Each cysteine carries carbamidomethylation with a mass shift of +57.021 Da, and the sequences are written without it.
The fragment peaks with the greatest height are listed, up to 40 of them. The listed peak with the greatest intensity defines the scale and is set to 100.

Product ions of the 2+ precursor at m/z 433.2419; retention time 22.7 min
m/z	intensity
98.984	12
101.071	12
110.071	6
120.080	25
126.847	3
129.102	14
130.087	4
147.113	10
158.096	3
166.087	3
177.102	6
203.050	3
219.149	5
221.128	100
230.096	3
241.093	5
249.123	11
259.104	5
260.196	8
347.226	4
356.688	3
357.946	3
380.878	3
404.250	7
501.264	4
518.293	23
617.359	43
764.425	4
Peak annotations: 120.080 Imm-F, 129.102 y1-H2O, 130.087 y1-NH3, 147.113 y1, 221.128 a2, 241.093 internal-NGS-H2O, 249.123 b2, 259.104 internal-NGS, 260.196 y2, 347.226 y3, 404.250 y4, 501.264 y5-NH3, 518.293 y5, 617.359 y6, 764.425 y7
Likeliest peptide: TFVNGSLK - secure
Modified residues: none; Formula: C39H64N10O12; Theoretical neutral mass: 864.4705 Da; Bonds covered: 7 of 7; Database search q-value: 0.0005; Order not fixed by the main ion series: none

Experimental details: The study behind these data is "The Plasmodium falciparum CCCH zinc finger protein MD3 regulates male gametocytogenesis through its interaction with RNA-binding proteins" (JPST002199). The study asks how the CCCH zinc finger protein MD3 controls male gametocyte development in Plasmodium falciparum. Proximity labelling (BioID) of MD3 in gametocytes, followed by mass spectrometry of the biotinylated proteins, was used to map its interaction network. The sample: organism: Plasmodium falciparum. Peptides were produced with trypsin as the protease. Fragmentation: HCD.